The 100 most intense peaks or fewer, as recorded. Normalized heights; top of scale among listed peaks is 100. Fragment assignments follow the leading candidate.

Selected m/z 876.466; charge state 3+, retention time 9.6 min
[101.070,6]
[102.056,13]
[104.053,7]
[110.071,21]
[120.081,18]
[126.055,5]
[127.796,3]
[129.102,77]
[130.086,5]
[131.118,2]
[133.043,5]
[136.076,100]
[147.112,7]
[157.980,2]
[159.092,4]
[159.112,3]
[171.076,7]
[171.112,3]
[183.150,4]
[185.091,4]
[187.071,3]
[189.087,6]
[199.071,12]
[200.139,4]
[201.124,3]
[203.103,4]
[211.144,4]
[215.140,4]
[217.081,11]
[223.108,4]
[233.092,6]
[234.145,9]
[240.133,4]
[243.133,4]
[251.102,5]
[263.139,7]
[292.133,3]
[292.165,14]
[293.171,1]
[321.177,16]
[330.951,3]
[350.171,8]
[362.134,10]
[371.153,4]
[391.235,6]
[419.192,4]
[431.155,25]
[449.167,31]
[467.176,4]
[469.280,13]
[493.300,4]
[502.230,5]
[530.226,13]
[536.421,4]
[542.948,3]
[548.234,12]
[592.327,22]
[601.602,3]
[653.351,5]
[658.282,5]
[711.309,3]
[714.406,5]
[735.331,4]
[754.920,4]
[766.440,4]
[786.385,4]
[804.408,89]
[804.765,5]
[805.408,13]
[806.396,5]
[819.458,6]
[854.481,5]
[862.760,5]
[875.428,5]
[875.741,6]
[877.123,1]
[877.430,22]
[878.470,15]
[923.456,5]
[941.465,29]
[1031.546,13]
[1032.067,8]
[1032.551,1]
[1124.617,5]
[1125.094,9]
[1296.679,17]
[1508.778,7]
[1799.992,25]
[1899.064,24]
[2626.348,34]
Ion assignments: [(147.112, "y1"), (234.145, "y2"), (321.177, "y3"), (592.327, "y6"), (804.408, "y8"), (941.465, "y9"), (1296.679, "y12"), (754.920, "y14^2"), (1799.992, "y16"), (1899.064, "y17"), (1124.617, "y20^2"), (217.081, "b2"), (467.176, "b4"), (129.102, "y1-18"), (130.086, "y1-17"), (923.456, "y9-18"), (199.071, "b2-18"), (362.134, "b3-18"), (449.167, "b4-18"), (548.234, "b5-18"), (102.056, "a1"), (189.087, "a2"), (171.112, "GI internal"), (201.124, "IS internal"), (223.108, "SY-28 internal"), (233.092, "SY-18 internal"), (251.102, "SY internal"), (263.139, "VY internal"), (292.165, "YK internal"), (350.171, "YSV internal"), (371.153, "PDTG internal"), (391.235, "VYK internal"), (101.070, "imm(Q)"), (110.071, "imm(H)"), (136.076, "imm(Y)"), (293.171, "YK internal+i"), (805.408, "y8+i")]
Suggested sequence: ESYSVYVYKVLKQVHPDTGISSK
Chance of being right: 0.99
Molecular formula: C120H187N29O37 | Calculated mass: 2626.3643 Da | Intensity explained: 65% | Bonds covered: 13 of 22 | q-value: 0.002 | Neutral mass: 2626.376 Da | Stretches of unproven order: E1-S2, V5-Y6, Y8-K9, V10-L11, K12-V14, P16-D17, T18-I20

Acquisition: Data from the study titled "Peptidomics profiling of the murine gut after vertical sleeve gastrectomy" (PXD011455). Species sampled: Mus musculus. Recorded for this sample: extract: 80% acetonitrile supernatant, HLB solid phase extraction, reduced and alkylated peptides. There was no protease digestion in this experiment. Analysis was carried out on Q Exactive.